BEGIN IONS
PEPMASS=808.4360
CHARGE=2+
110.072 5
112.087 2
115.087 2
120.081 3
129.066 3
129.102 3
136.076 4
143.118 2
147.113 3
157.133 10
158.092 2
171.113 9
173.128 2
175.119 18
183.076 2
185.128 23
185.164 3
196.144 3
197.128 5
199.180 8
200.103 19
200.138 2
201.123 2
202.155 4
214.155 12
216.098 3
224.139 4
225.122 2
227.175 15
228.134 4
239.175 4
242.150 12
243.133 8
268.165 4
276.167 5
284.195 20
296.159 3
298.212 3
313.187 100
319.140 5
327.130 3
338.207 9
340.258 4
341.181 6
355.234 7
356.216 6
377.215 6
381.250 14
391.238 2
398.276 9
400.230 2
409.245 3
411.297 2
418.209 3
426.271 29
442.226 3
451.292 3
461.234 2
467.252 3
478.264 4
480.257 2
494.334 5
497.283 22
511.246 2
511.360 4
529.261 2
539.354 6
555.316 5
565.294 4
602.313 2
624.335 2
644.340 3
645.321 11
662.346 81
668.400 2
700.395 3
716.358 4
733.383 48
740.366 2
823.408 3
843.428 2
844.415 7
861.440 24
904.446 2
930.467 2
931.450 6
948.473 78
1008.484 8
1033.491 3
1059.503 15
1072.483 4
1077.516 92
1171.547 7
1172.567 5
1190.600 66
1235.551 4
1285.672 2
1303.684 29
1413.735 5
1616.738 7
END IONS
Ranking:
- LAQLLESQAPSTTTR - 99%
Matched intensity: 77%
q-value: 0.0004
Measured neutral mass: 1614.857 Da
Fragment matches:
  112.087 imm. R-NH3
  157.133 a2
  158.092 y1-NH3
  175.119 y1
  185.128 b2
  199.180 LL-CO internal
  200.103 AQ internal
  214.155 QL-CO internal
  216.098 SQ internal
  225.122 LE-H2O internal
  227.175 LL internal
  242.150 QL internal
  243.133 LE internal
  276.167 y2
  296.159 b3-NH3
  313.187 b3
  338.207 LLE-H2O internal
  355.234 QLL internal
  356.216 LLE internal
  377.215 y3
  398.276 a4
  409.245 b4-NH3
  426.271 b4
  461.234 y4-NH3
  478.264 y4
  511.360 a5
  539.354 b5
  565.294 y5
  644.340 y6-H2O
  645.321 y6-NH3
  662.346 y6
  668.400 b6
  716.358 y7-NH3
  733.383 y7
  843.428 y8-H2O
  844.415 y8-NH3
  861.440 y8
  930.467 y9-H2O
  931.450 y9-NH3
  948.473 y9
  1059.503 y10-H2O
  1077.516 y10
  1190.600 y11
  1285.672 y12-H2O
  1303.684 y12
  1413.735 y13-H2O

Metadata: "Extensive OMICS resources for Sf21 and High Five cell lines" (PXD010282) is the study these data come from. Species listed for the study: Spodoptera frugiperda and Trichoplusia ni. The sample: strain: Sf21; material: cells; extract: tryptic peptides, high pH reversed-phase prefractionated; method: MaxQuant Andromeda peak list, HCD FTMS. Digestion was done with trypsin. The peak lists were processed by MaxQuant, which moves fragments of known charge to their 1+ m/z.